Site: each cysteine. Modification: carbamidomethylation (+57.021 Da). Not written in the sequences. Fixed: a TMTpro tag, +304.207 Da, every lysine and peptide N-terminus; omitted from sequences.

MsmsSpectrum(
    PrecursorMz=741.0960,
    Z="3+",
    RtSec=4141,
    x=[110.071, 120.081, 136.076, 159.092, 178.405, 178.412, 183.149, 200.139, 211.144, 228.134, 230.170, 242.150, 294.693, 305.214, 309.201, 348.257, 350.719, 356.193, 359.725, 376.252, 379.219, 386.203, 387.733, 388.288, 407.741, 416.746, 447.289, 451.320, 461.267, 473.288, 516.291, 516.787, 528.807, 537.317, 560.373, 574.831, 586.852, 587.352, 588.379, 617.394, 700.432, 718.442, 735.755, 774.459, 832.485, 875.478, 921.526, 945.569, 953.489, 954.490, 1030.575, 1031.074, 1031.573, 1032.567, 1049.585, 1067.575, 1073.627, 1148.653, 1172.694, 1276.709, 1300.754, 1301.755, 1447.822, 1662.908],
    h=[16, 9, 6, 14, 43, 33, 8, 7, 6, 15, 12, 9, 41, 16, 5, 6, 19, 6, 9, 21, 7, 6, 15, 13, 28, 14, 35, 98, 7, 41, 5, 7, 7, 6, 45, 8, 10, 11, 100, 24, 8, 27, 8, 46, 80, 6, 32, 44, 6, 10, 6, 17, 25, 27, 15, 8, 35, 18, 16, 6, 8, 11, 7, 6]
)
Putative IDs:
* AALGTNLQVQFWHK | 0.99
Modifications: only the fixed ones
Elemental formula: C91[13C]14H163N23[15N]4O25
Bond coverage: 13 of 13
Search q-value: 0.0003
Protein match: Deoxyribonuclease-2-alpha (DNASE2, O00115)
Precursor neutral mass: 2220.266 Da
Peptide ends: one end was not made by the enzyme
Order taken from the database: none
Fragment annotation: {"451.320": "y1", "588.379": "y2", "294.693": "y2^2", "774.459": "y3", "387.733": "y3^2", "921.526": "y4", "461.267": "y4^2", "1049.585": "y5", "1148.653": "y6", "574.831": "y6^2", "1276.709": "y7", "376.252": "b1", "447.289": "b2", "560.373": "b3", "617.394": "b4", "718.442": "b5", "832.485": "b6", "945.569": "b7", "1073.627": "b8", "1172.694": "b9", "1300.754": "b10", "1447.822": "b11", "379.219": "y3-17^2", "1032.567": "y5-17", "516.787": "y5-17^2", "700.432": "b5-18", "348.257": "a1", "200.139": "internal-NL-28", "228.134": "internal-NL", "242.150": "internal-LQ", "356.193": "internal-NLQ", "386.203": "internal-LGTN", "110.071": "imm H", "120.081": "imm F", "159.092": "imm W", "305.214": "cleaved tag", "1301.755": "b10 13C"}

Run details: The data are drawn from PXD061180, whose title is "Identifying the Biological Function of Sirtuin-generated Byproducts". Sample: Homo sapiens. Sample conditions: strain: HCT116; material: cell lysate; extract: soluble fraction after 48-58 °C heat gradient; multiplexed treatments: water control, O-acetyl-ADP-ribose, ADP-ribose, nicotinamide, NAD, AMP (1 mM each). Digestion protease: trypsin. Fragment spectra were generated by HCD and measured on Orbitrap Fusion Lumos.